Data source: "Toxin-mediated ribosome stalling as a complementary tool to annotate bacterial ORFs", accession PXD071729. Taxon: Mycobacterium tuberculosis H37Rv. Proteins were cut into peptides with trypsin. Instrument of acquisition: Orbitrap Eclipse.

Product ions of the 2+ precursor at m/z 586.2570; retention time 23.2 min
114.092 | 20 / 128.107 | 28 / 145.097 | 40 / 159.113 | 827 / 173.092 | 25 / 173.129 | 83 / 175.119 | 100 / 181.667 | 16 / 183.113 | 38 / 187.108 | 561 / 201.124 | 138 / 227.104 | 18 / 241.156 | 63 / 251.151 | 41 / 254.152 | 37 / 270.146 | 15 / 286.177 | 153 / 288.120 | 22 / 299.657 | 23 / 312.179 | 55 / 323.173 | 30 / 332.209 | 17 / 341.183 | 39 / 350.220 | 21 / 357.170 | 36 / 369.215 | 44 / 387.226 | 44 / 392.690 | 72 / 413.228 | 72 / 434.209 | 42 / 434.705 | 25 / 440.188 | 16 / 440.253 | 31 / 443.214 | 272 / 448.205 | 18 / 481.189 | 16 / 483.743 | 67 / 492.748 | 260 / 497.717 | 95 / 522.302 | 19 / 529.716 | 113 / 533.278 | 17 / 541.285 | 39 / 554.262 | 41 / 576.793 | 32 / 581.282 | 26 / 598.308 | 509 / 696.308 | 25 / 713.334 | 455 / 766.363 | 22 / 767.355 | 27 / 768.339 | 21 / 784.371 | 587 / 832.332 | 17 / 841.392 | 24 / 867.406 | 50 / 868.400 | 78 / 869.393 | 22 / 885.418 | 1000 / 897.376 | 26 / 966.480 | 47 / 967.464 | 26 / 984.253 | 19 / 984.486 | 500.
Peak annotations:
175.12  y1 +R
832.33  y6
481.19  y7^2 +E
529.72  y8^2 +P
897.38  y7-64
497.72  y8-64^2
First choice: LPEEHDEM[Oxidation]R
Confidence: 90%
Chemical formula: C47H74N14O19S; Monoisotopic mass: 1170.4975 Da; Mass error: +1.6 ppm; Share of listed intensity explained: 5%; Bond coverage: 4 of 8; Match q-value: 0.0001; Residues whose order the peaks leave open: E4-M8
Probable second peptide in the scan: SVVTADGQTHR/2 at m/z 585.80, with b2 187.11, b3 286.18, y2 312.18, b4 387.23, y3 413.23, y4 541.29, y5 598.31, y6 713.33, y7 784.37, y8 885.42, y9 984.49